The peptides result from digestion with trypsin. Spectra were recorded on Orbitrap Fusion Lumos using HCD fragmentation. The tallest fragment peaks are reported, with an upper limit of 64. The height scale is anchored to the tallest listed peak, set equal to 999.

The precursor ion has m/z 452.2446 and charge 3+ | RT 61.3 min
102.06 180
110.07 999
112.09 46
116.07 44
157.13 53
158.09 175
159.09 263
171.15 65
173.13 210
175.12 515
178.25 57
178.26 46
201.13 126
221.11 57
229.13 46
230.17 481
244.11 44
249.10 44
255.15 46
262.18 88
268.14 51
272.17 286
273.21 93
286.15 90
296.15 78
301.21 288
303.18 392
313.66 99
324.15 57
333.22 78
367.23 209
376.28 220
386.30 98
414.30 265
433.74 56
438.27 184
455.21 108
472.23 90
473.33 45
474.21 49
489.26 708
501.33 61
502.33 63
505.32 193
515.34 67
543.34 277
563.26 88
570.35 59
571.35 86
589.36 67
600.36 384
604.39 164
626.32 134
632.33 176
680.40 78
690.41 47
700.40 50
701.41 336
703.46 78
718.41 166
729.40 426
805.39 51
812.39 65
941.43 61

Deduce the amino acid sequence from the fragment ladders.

With m/z 452.2446 and charge 3+, the precursor has a neutral mass of 1353.712 Da.

y ions: C-terminus first, starting mass water plus a proton (19.018):
y1 175.12: +156.10 = R
y ion 303.18: +128.06 = tentatively Q, or A + G, order unknown
y ion 489.26: +186.08 = W
y ion 626.32: +137.06 = H
y ion 812.39: +186.07 = tentatively W, or A + D, or E + G, order unknown
y ion 941.43: +129.04 = E
The whole peptide (MH+) lies 413.29 above the last y ion, matching tentatively A + L/I, after taking off the terminal +229.16, order unknown

From a start of one proton (1.007), the b ions read from the N-terminal end:
b1 301.21: +300.20 = A with the terminal +229.16
b2 414.30: +113.09 = L/I
b3 543.34: +129.04 = E
b4 600.36: +57.02 = G
b5 729.40: +129.04 = E

Putting the steps together: [+229.1629]-ALEGEHW<128.06>R. This is not a full sequence. L = Leu or Ile.

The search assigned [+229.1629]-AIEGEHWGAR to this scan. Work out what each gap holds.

128.06: GA, 128.059 by calculation
Its calculated mass is 1353.699 Da, and the precursor gives 1353.712.

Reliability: 99%
Fragment matches:
102.06  E immonium
110.07  H immonium
112.09  R-NH3 immonium
158.09  y1-NH3
159.09  W immonium
175.12  y1
229.13  y2-NH3
230.17  cleaved tag
244.11  int WG
273.21  a1
286.15  y3-NH3
296.15  int HW-CO
301.21  b1
303.18  y3
313.66  y5 2+
324.15  int HW
386.30  a2
414.30  b2
433.74  b6 2+
472.23  y4-NH3
489.26  y4
515.34  a3
543.34  b3
600.36  b4
626.32  y5
701.41  a5
729.40  b5
812.39  y7
941.43  y8